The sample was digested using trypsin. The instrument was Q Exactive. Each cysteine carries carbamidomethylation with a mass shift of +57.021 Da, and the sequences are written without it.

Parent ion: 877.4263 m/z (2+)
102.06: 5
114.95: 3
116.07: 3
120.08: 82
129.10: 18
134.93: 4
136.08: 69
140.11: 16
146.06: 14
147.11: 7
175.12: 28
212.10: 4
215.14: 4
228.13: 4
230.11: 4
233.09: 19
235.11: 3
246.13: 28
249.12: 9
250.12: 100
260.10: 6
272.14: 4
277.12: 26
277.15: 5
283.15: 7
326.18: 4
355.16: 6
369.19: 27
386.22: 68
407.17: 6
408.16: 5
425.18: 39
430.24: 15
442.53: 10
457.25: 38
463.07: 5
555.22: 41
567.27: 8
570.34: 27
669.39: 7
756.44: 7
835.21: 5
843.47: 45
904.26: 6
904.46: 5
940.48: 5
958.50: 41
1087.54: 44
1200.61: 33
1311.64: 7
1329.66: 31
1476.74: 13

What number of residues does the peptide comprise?
The peptide has 15 residues.

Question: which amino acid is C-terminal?
Arginine, written R.

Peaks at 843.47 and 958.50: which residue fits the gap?
The distance between the peaks is 115.03, which fits the residue mass of aspartate (D), 115.03.

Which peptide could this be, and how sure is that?
NYFELEDSSVLAPNR
Estimated confidence: 0.99
Other candidates: none close

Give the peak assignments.
102.06: immonium E; 120.08: immonium F; 136.08: immonium Y; 175.12: y1; 212.10: PN internal; 249.12: FE-CO internal; 250.12: a2; 260.10: b2-H2O; 272.14: y2-NH3; 277.12: FE internal; 369.19: y3-NH3; 386.22: y3; 407.17: b3-H2O; 408.16: b3-NH3; 425.18: b3; 457.25: y4; 570.34: y5; 756.44: y7; 843.47: y8; 940.48: y9-H2O; 958.50: y9; 1087.54: y10; 1200.61: y11; 1311.64: y12-H2O; 1329.66: y12; 1476.74: y13

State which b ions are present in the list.
b3.

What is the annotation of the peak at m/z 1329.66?
The peak at m/z 1329.66 is y12: the last 12 residues (ELEDSSVLAPNR), charge 1+.

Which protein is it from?
FecR domain-containing protein (FUT82_09700, A0A0B7GVK9, Treponema phagedenis), residues 463 to 477.

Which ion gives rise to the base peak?
The peak at m/z 250.12 is assigned to a2, which represents the first 2 residues (NY), charge 1+, minus CO.